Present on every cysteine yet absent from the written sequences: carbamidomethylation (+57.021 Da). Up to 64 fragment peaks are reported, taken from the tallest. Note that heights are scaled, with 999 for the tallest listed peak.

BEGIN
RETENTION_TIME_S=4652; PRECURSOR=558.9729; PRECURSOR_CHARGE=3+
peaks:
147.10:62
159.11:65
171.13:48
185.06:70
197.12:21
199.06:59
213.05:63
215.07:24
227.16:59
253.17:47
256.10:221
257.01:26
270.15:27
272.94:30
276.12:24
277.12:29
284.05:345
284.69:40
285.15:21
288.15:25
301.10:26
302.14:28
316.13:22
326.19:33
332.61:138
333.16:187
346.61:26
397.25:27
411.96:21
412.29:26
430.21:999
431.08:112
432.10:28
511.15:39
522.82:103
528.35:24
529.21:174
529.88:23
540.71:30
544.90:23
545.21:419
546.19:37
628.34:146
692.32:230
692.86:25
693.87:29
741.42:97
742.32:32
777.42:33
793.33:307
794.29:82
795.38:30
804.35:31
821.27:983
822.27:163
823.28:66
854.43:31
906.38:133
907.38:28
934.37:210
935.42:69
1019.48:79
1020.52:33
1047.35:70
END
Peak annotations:
y1+ +K	147.10
y2+ +W	333.16
y4+ +VP	529.21
y5+ +V	628.34
y6+ +L	741.42
y7+ +I	854.43
b2+ +LR	270.15
b4+ +CD	545.21
b5+ +F	692.32
b5++	346.61
b6+ +E	821.27
b7+ +I	934.37
y2-NH3+	316.13
b2-NH3+	253.17
a7+	906.38
y3+ or b3+	430.21
immonium W	159.11
b4+ M+1	546.19
y6+ M+1	742.32
b6+ M+1	822.27
b7+ M+1	935.42
Putative peptide: LRCDFEILVVPWK
Assignment confidence: confident, 99%
Modified residues: only the fixed ones | Precursor error: +0.3 ppm | Share of listed intensity explained: 62% | Stretches of unproven order: L1-R2, C3-D4, V10-P11

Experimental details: The protein sample was treated with trypsin for digestion. Fragmentation: HCD. Fragment m/z values are accurate only to about 0.5.